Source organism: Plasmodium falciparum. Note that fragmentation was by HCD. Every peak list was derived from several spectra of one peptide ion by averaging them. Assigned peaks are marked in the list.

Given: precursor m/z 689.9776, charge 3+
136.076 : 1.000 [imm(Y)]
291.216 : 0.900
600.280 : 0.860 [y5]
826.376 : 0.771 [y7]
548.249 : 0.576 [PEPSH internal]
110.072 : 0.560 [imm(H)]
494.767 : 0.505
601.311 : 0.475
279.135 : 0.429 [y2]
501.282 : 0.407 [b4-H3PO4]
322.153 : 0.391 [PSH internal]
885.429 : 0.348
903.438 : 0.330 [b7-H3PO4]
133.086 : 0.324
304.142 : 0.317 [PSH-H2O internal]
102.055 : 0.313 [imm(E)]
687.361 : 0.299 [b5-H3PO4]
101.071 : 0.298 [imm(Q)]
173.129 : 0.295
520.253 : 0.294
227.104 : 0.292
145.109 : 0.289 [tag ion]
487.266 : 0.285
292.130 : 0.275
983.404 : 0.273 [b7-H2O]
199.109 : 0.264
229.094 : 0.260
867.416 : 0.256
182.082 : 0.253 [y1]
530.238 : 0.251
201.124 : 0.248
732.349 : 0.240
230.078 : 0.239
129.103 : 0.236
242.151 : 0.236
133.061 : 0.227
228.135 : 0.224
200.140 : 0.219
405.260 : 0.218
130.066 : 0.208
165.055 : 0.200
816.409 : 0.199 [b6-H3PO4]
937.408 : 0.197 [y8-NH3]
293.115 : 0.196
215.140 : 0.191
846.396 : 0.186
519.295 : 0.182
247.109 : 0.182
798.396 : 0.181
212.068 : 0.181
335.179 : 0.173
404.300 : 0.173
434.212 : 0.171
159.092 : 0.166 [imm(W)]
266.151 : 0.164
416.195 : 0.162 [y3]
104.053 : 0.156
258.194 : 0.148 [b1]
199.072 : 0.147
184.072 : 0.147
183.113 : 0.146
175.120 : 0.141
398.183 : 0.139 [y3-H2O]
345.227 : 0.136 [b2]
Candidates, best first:
1. (itraq4)-LSS(ph)SWESLQPEPSHPY (45%)
2. (itraq4)-LSSS(ph)WESLQPEPSHPY (45%)
3. (itraq4)-LSSSWES(ph)LQPEPSHPY (5%)